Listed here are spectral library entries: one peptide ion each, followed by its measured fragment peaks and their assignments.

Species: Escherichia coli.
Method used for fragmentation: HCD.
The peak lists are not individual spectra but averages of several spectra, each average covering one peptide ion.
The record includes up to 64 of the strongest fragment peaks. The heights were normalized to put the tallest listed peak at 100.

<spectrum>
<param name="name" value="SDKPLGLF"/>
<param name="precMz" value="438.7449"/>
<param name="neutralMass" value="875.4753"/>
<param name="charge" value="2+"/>
<mz>120.081 120.148 129.102 131.050 131.082 136.075 141.103 143.118 147.114 149.060 157.061 166.086 175.071 175.120 183.150 187.143 197.165 203.066 209.062 211.144 224.695 226.119 226.154 254.584 257.155 260.198 268.166 279.170 287.406 291.187 302.526 313.151 321.229 331.162 339.241 351.238 353.255 367.191 370.172 377.194 381.252 388.182 396.259 415.541 452.216 481.355 483.256 501.267 509.344 539.282 546.326 569.330 580.308 581.303 598.319 624.371 665.400 674.424 675.417 683.417 693.393 711.402</mz>
<i>100 1 12 2 2 2 2 5 1 2 7 55 3 2 9 1 3 3 2 7 1 3 2 1 2 2 21 3 2 1 2 4 2 3 2 3 15 2 2 4 12 4 5 3 2 2 3 4 9 2 3 2 4 1 13 2 2 4 2 2 3 5</i>
<ann>"imm(F)" "" "" "" "" "" "" "" "" "" "" "y1" "a2" "" "int. PL-CO" "" "" "b2" "" "int. PL" "" "" "int. KP" "" "" "" "int. PLG" "y2" "" "" "" "b3-H2O" "" "b3" "int. KPL" "" "" "" "" "" "int. PLGL" "" "int. KPLG" "" "" "" "" "" "" "" "y5" "" "b6-H2O" "b6-H2O iso1" "b6" "" "" "y6" "y6 iso1" "a7" "b7-H2O" "b7"</ann>
</spectrum>
Assignment confidence: confident

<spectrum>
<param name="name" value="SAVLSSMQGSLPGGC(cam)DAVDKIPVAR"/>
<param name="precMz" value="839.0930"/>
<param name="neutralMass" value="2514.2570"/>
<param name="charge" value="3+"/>
<mz>173.128 175.119 185.165 186.087 213.124 213.159 240.134 244.165 258.145 260.107 270.145 273.119 315.130 327.167 341.182 345.177 368.193 371.229 414.198 440.251 442.278 458.262 487.160 509.273 527.286 555.363 599.315 650.837 657.266 658.329 673.295 679.349 683.457 718.869 719.369 727.875 772.287 784.418 786.383 798.486 827.933 830.433 856.444 897.552 900.384 911.470 911.963 920.473 928.412 968.601 985.994 995.467 1020.511 1026.532 1029.510 1064.519 1073.026 1083.613 1129.567 1300.664 1357.691 1436.695 1454.744 1711.883</mz>
<i>3 15 7 4 13 5 5 4 56 5 5 4 3 4 4 4 3 11 6 4 50 5 8 4 4 8 3 4 4 4 5 5 16 3 3 100 6 15 3 12 6 4 28 6 4 6 17 11 9 10 9 3 14 5 11 4 17 6 7 4 7 12 61 3</i>
<ann>"" "y1" "int. VL-CO" "int. QG" "" "int. VL" "b3-H2O" "" "b3" "int. MQ" "" "int. QGS" "" "" "" "" "" "b4" "" "b5-H2O" "y4" "b5" "int. PGGC(cam)D" "" "b6-H2O" "y5" "" "y12 2+" "" "b7-H2O" "" "y13 2+" "y6" "y14-H2O 2+" "y14-NH3 2+" "y14 2+" "" "y15 2+" "b8-H2O" "y7" "y16 2+" "" "y17 2+" "y8" "" "y18-H2O 2+" "y18-NH3 2+" "y18 2+" "" "" "y19 2+" "" "y20-H2O 2+" "" "y20 2+" "y21-NH3 2+" "y21 2+" "y10" "y22 2+" "y12" "y13" "" "y14" "y17"</ann>
</spectrum>
Assignment confidence: confident

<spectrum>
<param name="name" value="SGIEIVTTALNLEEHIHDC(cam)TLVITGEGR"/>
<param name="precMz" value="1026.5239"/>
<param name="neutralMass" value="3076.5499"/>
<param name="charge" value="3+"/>
<mz>101.072 120.081 175.119 230.078 232.141 244.093 247.104 257.125 258.145 289.162 323.099 341.110 358.136 360.199 369.177 387.188 439.109 448.183 456.136 472.279 473.164 473.284 500.275 513.158 519.253 530.186 530.306 576.243 632.338 642.216 643.201 643.390 660.228 677.254 731.408 772.433 788.287 805.315 859.465 916.345 933.361 1006.534 1029.430 1046.457 1047.009 1103.552 1105.568 1119.618 1139.071 1189.594 1220.597 1230.654 1231.641 1240.118 1247.677 1289.653 1346.191 1357.654 1358.693 1375.735 1470.742 1522.809 1579.828 1694.854</mz>
<i>14 11 21 18 6 11 9 7 18 23 5 11 13 80 8 38 6 6 8 10 8 14 15 8 9 8 66 5 11 6 8 41 11 12 6 21 9 8 76 9 8 100 8 9 10 13 11 64 14 15 9 12 10 30 60 25 6 18 21 47 7 11 24 17</i>
<ann>"" "" "y1" "" "y2" "int. GEG" "" "" "b3" "" "" "" "" "" "b4-H2O" "b4" "" "" "" "a5" "" "" "b5" "" "y5" "" "" "" "y6" "" "" "" "" "" "y7" "" "" "" "" "" "" "" "" "" "y18 2+" "y19 2+" "y10" "" "y20 2+" "y21 2+" "y11" "" "" "y22 2+" "" "y23 2+" "y24 2+" "y12" "" "" "" "" "" ""</ann>
</spectrum>
Assignment confidence: confident

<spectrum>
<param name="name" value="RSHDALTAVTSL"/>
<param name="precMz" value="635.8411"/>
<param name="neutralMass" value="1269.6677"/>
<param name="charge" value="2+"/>
<mz>102.055 104.053 110.072 120.081 124.529 124.546 124.574 129.102 132.102 136.076 143.118 147.113 159.092 161.092 171.076 173.128 175.119 185.165 187.144 189.087 201.123 207.113 213.160 215.139 216.113 219.134 222.095 235.107 235.144 240.134 258.144 267.116 277.118 295.111 301.776 312.177 320.181 322.187 332.192 334.175 348.192 382.195 391.201 417.714 426.719 496.225 567.263 571.701 581.267 677.298 680.347 688.361 710.310 781.393 791.385 824.435 825.337 852.432 862.424 923.507 938.421 951.500 975.506 1037.490</mz>
<i>8 10 16 22 8 10 12 8 14 62 6 7 7 11 10 10 19 16 16 30 18 87 8 12 8 35 6 100 6 10 9 34 8 18 13 27 9 58 7 26 6 22 12 20 13 11 9 11 17 8 12 6 26 8 8 7 60 38 8 16 64 25 9 27</i>
<ann>"" "" "imm(H)" "" "" "" "" "" "y1" "" "" "" "" "" "" "" "" "" "" "" "y2-H2O" "" "" "" "" "y2" "" "" "" "" "" "" "" "" "" "" "y3" "" "" "" "" "b7-H2O 2+" "b7 2+" "b8-H2O 2+" "b8 2+" "b4" "b5" "" "" "" "b6" "" "" "b7" "" "a8" "" "b8" "" "a9" "" "b9" "" ""</ann>
</spectrum>
Assignment confidence: confident

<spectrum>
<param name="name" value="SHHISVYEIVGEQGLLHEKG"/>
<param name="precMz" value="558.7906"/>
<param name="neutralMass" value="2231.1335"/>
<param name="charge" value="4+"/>
<mz>159.076 171.113 173.129 175.119 183.113 183.149 185.129 185.165 187.072 197.129 199.181 200.139 201.124 215.139 227.176 229.118 242.151 243.134 244.166 246.145 258.145 265.119 281.641 282.182 293.113 296.197 303.214 314.208 344.148 362.157 399.298 413.213 427.292 432.735 470.235 475.239 477.228 505.740 534.279 544.262 562.277 583.322 583.812 634.362 640.357 643.329 661.342 684.288 688.403 696.403 700.358 701.396 753.429 804.470 807.438 824.386 864.457 875.504 881.479 888.371 953.448 1010.502 1067.550 1166.625</mz>
<i>24 24 51 53 34 23 18 42 30 36 25 19 100 65 18 26 26 34 19 35 20 26 20 19 49 82 24 69 18 34 23 24 27 22 33 25 23 46 69 28 35 26 53 19 23 52 31 26 23 42 23 20 66 36 20 31 31 24 21 34 40 58 70 23</i>
<ann>"int. GE-CO" "int. GL" "int. IS-CO" "" "int. IS-H2O" "" "" "" "int. GE" "" "int. LL-CO" "" "int. IS" "int. EI-CO" "int. LL" "b4-H2O 2+" "" "int. EI" "" "" "int. EK" "int. YE-CO" "b5 2+" "" "int. YE" "" "" "" "b3-H2O" "b3" "" "" "" "y8-NH3 2+" "y4" "b4" "b8 2+" "" "y10 2+" "b5-H2O" "b5" "y5" "y11 2+" "" "y12 2+" "b6-H2O" "b6" "" "" "y6" "" "" "y7" "" "" "" "y8-NH3" "" "y8" "" "b8" "" "y10" "y11"</ann>
</spectrum>
Assignment confidence: confident